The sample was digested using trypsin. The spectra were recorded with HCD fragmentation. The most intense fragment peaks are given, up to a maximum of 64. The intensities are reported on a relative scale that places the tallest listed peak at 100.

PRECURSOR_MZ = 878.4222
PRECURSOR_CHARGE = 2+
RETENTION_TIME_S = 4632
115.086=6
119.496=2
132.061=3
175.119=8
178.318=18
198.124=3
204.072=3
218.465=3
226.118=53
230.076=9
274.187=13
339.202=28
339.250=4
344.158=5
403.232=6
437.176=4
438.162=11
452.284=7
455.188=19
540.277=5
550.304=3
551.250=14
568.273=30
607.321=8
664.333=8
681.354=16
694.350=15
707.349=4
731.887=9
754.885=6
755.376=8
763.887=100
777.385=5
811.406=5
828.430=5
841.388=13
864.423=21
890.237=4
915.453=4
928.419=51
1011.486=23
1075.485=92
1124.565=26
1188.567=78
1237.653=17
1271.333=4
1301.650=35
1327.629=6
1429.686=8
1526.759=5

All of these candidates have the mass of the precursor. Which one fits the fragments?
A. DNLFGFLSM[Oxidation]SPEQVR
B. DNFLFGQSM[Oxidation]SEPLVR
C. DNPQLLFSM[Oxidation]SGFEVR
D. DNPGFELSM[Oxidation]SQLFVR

The answer is DNPQLLFSM[Oxidation]SGFEVR, option C. Looking at matched b and y ions, we get 6 for A, 5 for B, 19 for C and 6 for D.

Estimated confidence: very strong
Annotation:
763.887,y13^2
1075.485,y9
1188.567,y10
226.118,PQ internal
928.419,y8
1301.650,y11
568.273,b5
339.202,PQL internal
1124.565,y10-64
1011.486,y9-64
864.423,y8-64
455.188,b4
1237.653,y11-64
681.354,b6
694.350,y6
551.250,b5-17
841.388,y7
274.187,y2
438.162,b4-17
731.887,y13-64^2
230.076,b2
664.333,b6-17
175.119,y1
755.376,y13-17^2
607.321,y5
452.284,PQLL internal
754.885,y13-18^2
403.232,y3
540.277,a5
811.406,b7-17
828.430,b7
777.385,y7-64
1526.759,y13
915.453,b8
437.176,b4-18
198.124,PQ-28 internal
550.304,y4